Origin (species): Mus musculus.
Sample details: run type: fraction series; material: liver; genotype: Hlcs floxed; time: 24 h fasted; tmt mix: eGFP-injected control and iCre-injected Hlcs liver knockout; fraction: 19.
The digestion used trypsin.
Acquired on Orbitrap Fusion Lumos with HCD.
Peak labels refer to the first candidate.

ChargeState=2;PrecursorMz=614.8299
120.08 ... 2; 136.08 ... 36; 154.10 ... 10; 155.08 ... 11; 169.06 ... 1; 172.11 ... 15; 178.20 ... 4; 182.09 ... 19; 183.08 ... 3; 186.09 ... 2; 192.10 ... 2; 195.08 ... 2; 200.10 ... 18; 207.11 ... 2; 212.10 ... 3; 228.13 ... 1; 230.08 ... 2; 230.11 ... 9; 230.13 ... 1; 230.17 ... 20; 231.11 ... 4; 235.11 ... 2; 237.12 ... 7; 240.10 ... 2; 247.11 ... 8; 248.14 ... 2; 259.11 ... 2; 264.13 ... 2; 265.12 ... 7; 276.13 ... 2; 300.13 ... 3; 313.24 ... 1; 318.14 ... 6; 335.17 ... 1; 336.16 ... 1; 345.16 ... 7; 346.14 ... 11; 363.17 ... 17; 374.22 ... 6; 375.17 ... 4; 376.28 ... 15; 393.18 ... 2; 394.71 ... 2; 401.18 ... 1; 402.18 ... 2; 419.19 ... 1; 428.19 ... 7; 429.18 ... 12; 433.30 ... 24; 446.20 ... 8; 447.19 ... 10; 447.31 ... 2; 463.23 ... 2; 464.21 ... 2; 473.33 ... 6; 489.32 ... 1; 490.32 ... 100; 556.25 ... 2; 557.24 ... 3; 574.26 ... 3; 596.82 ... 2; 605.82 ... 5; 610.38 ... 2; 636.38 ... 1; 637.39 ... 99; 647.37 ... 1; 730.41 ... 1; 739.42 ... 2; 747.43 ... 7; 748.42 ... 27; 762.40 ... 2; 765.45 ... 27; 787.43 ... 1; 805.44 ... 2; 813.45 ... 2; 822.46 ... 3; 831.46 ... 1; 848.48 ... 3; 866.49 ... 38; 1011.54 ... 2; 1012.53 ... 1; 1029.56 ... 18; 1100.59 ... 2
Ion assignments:
120.08	imm. F
136.08	imm. Y
172.11	a(2)
182.09	b(2)-H2O
183.08	b(2)-NH3
200.10	b(2)
207.11	AY-CO internal
212.10	TQ-H2O internal
230.11	TQ internal
230.17	intact tag
235.11	AY internal
237.12	YT-CO internal
247.11	YT-H2O internal
248.14	QF-CO internal
265.12	YT internal
276.13	QF internal
318.14	AYT-H2O internal
335.17	a(3)
336.16	AYT internal
345.16	b(3)-H2O
346.14	b(3)-NH3
363.17	b(3)
375.17	YTQ-H2O internal
376.28	y(1)
393.18	YTQ internal
433.30	y(2)
446.20	b(4)-H2O
447.19	b(4)-NH3
464.21	b(4)
490.32	y(3)
574.26	b(5)-H2O
605.82	precursor-H2O++
637.39	y(4)
748.42	y(5)-NH3
765.45	y(5)
848.48	y(6)-H2O
866.49	y(6)
1011.54	y(7)-H2O
1012.53	y(7)-NH3
1029.56	y(7)
1100.59	y(8)
Assignment: QAYTQFGGK[+229.1629], 0.99
Modified residues: a TMT 6/10/11-plex tag on K9
Formula: C53[13C]4H86N13[15N]O16
Monoisotopic mass: 1227.6451 Da
Measured neutral mass: 1227.645 Da
Order taken from the database: none